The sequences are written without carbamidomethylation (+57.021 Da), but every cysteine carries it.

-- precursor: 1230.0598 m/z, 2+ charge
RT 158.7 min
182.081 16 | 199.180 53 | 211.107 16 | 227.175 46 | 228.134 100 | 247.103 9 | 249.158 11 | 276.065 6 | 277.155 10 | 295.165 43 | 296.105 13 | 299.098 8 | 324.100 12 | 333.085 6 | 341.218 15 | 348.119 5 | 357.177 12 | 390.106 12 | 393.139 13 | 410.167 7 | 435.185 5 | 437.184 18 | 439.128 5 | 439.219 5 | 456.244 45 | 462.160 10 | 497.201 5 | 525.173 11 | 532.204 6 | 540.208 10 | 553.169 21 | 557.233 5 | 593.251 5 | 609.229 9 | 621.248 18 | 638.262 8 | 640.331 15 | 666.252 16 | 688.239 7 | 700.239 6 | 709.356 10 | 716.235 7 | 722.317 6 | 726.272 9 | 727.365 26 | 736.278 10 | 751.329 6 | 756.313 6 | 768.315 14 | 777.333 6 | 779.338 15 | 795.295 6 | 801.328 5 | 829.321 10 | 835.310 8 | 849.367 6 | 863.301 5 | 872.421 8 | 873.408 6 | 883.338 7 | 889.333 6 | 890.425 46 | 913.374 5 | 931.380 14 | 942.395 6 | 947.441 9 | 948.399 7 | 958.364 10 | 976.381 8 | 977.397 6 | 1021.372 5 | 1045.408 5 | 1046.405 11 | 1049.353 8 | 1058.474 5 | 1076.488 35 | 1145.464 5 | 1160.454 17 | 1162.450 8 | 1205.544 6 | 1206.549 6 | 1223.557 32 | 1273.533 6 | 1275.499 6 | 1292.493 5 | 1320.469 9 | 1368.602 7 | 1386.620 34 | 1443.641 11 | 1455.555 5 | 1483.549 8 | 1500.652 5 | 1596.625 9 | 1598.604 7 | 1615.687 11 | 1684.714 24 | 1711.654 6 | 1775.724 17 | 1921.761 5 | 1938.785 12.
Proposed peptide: VQIDPSSYGEFYGGDCYIILY
Confidence in the match: 99%
Lower-ranked matches: none found
Molecular formula: C114H159N23O36S | Precursor mass error: +0.5 ppm | Cleavages seen: 17 of 20 | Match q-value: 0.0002 | Organism: Mus musculus | Measured neutral mass: 2458.105 Da
Fragment matches:
ion	m/z
y1	182.08
internal II-CO	199.18
b2-NH3	211.11
internal II	227.18
b2	228.13
internal DC	276.07
y2-H2O	277.16
y2	295.17
internal CY-CO	296.11
internal CY	324.10
internal GDC	333.09
b3	341.22
internal QID	357.18
internal GGDC	390.11
internal YGGD	393.14
internal PSSY	435.19
internal CYI	437.18
internal DCY	439.13
b4-NH3	439.22
b4	456.24
internal YGEF	497.20
internal PSSYGE	621.25
b6	640.33
b7-H2O	709.36
b7	727.37
b8-H2O	872.42
b8	890.43
b9	947.44
b10-H2O	1058.47
b10	1076.49
b11-H2O	1205.54
b11-H2O 13C	1206.55
b11	1223.56
b12-H2O	1368.60
b12	1386.62
b13	1443.64
b14	1500.65
b15	1615.69
b16	1775.72
b17-NH3	1921.76
b17	1938.79

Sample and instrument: The sample was prepared from Mus musculus. Recorded for this sample: strain: Pkd1 flox/flox; Pax8rtTA; TetOCre; material: primary kidney cell culture; extract: anti-Anks3 immunoprecipitate, 75 kDa gel band. Cleavage enzyme: trypsin. Data acquired on Q Exactive Plus.